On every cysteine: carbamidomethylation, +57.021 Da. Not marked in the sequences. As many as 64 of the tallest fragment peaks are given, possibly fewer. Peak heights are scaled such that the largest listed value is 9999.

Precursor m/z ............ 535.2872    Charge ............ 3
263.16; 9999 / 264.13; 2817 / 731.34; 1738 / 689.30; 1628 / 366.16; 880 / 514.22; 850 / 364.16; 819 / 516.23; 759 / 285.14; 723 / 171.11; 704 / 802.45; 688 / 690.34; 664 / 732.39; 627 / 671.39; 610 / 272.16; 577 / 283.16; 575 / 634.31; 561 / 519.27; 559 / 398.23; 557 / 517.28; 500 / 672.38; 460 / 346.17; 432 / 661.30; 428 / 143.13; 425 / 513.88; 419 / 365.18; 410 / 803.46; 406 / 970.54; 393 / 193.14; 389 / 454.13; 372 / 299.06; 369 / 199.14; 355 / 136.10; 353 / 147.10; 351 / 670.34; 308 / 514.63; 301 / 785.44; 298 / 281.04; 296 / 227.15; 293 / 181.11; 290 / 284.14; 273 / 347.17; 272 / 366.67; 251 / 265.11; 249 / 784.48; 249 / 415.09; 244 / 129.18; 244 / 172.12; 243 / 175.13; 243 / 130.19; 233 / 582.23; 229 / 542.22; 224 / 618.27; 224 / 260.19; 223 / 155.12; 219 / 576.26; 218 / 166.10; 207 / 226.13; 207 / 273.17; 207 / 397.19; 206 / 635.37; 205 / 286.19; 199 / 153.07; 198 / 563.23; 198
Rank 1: FHIYGAIAPDGTTIK
P(correct): 99%
Other contenders: none close
Elemental formula: C75H114N18O21; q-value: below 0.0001; Taxon: Trichodesmium erythraeum
Fragment assignments: [(147.10, "y1"), (260.19, "y2"), (519.27, "y5"), (634.31, "y6"), (731.34, "y7"), (366.16, "y7²⁺"), (285.14, "b2"), (398.23, "b3"), (618.27, "b5"), (689.30, "b6"), (970.54, "b9"), (514.22, "y11-NH3²⁺"), (136.10, "imm(Y)"), (635.37, "y6 isotope"), (690.34, "b6 isotope"), (732.39, "y7 isotope")]

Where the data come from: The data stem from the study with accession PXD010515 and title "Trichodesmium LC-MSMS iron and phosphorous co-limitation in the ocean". The material is from Trichodesmium erythraeum IMS101. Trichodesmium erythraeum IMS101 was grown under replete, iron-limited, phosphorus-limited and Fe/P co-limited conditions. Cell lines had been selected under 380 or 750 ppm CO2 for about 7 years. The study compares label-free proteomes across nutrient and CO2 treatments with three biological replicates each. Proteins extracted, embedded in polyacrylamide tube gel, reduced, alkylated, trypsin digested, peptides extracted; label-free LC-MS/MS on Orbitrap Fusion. enzyme=trypsin. Measured on Orbitrap Fusion. Fragment m/z values are accurate only to about 0.5.